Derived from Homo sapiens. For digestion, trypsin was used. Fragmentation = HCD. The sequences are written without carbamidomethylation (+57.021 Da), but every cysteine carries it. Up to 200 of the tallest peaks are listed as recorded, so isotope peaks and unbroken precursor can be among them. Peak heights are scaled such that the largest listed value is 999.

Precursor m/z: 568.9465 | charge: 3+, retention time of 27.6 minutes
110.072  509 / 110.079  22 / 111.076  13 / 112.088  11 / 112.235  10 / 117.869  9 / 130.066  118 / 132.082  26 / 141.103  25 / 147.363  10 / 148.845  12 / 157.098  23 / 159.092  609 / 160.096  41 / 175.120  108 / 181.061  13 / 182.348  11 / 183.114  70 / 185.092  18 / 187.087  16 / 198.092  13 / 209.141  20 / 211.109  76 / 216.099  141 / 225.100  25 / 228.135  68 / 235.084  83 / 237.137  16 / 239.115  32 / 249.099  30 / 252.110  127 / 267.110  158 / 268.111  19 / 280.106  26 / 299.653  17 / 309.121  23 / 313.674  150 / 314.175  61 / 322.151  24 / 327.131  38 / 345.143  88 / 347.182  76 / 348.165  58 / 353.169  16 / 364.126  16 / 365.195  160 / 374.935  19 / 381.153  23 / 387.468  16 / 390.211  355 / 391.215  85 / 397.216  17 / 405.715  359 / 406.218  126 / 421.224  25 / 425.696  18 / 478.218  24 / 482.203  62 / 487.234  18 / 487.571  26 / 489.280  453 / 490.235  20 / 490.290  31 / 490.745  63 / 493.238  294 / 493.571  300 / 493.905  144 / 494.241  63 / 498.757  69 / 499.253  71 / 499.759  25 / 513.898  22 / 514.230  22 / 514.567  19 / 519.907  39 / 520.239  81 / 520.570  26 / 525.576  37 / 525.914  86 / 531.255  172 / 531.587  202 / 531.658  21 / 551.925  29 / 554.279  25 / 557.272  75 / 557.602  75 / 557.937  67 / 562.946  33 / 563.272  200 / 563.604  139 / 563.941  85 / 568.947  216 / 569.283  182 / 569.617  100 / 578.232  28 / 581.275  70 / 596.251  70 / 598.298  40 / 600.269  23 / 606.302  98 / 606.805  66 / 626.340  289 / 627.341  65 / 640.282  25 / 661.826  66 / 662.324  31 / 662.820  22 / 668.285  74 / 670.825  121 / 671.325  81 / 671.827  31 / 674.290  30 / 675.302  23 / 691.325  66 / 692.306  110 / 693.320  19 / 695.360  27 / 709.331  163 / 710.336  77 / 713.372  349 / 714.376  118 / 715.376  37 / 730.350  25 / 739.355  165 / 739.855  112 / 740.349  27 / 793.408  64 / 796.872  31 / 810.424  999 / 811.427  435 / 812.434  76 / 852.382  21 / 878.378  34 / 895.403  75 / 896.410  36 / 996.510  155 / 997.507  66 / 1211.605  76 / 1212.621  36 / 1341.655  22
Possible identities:
#1 INHESQWPSHVSQR: 0.99
Mods: none; Calculated monoisotopic mass: 1703.8128 Da; Mass error: +2.8 ppm; Share of listed intensity explained: 85%; Cleavages seen: 12 of 13; Protein's organism: Homo sapiens; Order not shown by the fragments: S12-Q13
Explained peaks: 810.42 y(7), 159.09 immonium W, 110.07 immonium H, 489.28 y(4), 811.43 y(7) 13C, 405.72 y(7) 2+, 390.21 y(3), 713.37 y(6), 493.57 y(12) 3+ 13C, 493.24 y(12) 3+, 626.34 y(5), 568.95 parent 3+, 531.59 y(13) 3+ 13C, 563.27 parent-NH3 3+, 569.28 parent 3+ 13C, 531.26 y(13) 3+, 739.36 y(12) 2+, 709.33 b(6), 365.20 b(3), 267.11 internal HE, 996.51 y(8), 313.67 y(5) 2+, 493.91 y(12) 3+ 13C2, 216.10 internal SQ, 563.60 parent-NH3 3+ 13C, 252.11 internal NH, 406.22 y(7) 2+ 13C, 670.83 y(11) 2+, 714.38 y(6) 13C, 739.86 y(12) 2+ 13C, 692.31 b(6)-NH3, 175.12 y(1), 569.62 parent 3+ 13C2, 606.30 y(10) 2+, 345.14 internal ESQ, 563.94 parent-NH3 3+ 13C2, 391.22 y(3) 13C, 671.33 y(11) 2+ 13C, 710.34 b(6) 13C, 347.18 b(3)-H2O, 211.11 b(2)-NH3, 812.43 y(7) 13C2, 1211.61 y(10), 895.40 b(7), 581.28 b(5), 498.76 y(8) 2+, 228.14 b(2), 691.33 b(6)-H2O, 661.83 y(11)-H2O 2+, 606.81 y(10) 2+ 13C, 997.51 y(8) 13C, 627.34 y(5) 13C, 793.41 y(7)-NH3, 494.24 y(12) 3+ 13C3, 482.20 internal HESQ, 314.18 y(5) 2+ 13C, 348.17 b(3)-NH3, 160.10 immonium W 13C, 327.13 internal ESQ-H2O, 715.38 y(6) 13C2, 896.41 b(7) 13C, 878.38 b(7)-NH3, 562.95 parent-H2O 3+, 239.12 internal HE-CO, 671.83 y(11) 2+ 13C2, 662.32 y(11)-H2O 2+ 13C, 249.10 internal HE-H2O, 695.36 y(6)-H2O, 421.22 internal PSHV, 225.10 internal SH, 554.28 y(9)-NH3 2+, 730.35 y(12)-H2O 2+, 322.15 internal PSH, 600.27 b(10)-NH3 2+, 157.10 internal PS-CO, 381.15 internal NHE, 662.82 y(11)-H2O 2+ 13C2, 209.14 internal HV-CO, 268.11 internal HE 13C, 693.32 b(12)-NH3 2+, 185.09 internal PS, 237.14 internal HV, 111.08 immonium H 13C, 112.09 immonium R-NH3